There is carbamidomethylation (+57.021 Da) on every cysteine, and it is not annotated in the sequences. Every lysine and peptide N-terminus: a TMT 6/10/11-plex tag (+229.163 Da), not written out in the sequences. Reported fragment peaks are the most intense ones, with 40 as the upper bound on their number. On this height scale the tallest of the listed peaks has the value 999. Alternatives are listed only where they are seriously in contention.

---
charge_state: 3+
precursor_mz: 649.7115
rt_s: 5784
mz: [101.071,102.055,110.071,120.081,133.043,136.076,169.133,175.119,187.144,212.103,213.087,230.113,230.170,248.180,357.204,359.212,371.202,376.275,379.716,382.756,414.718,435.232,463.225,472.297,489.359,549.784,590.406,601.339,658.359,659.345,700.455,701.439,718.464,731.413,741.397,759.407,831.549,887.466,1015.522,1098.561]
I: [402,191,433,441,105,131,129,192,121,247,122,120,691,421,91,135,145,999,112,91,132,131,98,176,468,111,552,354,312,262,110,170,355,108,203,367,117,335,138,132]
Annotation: 376.275 (y1 +K), 489.359 (y2 +I), 590.406 (y3 +T), 718.464 (y4 +Q), 831.549 (y5 +L), 359.212 (b1 +E), 472.297 (b2 +L), 601.339 (b3 +E), 658.359 (b4 +G), 759.407 (b5 +T), 887.466 (b6 +Q), 1015.522 (b7 +Q), 700.455 (y4-H2O), 701.439 (y4-NH3), 741.397 (b5-H2O), 1098.561 (b8-H2O), 731.413 (a5), 212.103 (internal TQ-H2O), 230.113 (internal TQ), 101.071 (Imm-Q), 102.055 (Imm-E), 230.170 (intact tag)
Interpretation: ELEGTQQTLQTIK
Probability correct: 99%
Theoretical neutral mass: 1946.1090 Da | Precursor mass error: +1.9 ppm | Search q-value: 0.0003 | Source protein: Golgin subfamily A member 3 (Golga3, P55937) | Position in protein: 1313-1325 | Taxon: Mus musculus | Neutral mass: 1946.113 Da | Order not fixed by the main ion series: none

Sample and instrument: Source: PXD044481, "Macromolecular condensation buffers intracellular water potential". Sample: Mus musculus. Conditions of this sample: material: primary lung fibroblasts; tmt channels: control, hypoosmotic, hyperosmotic, low temperature, high temperature (duplicates) mixed in one run. Proteolysis: trypsin. Instrument used: Q Exactive. Fragmentation used: HCD.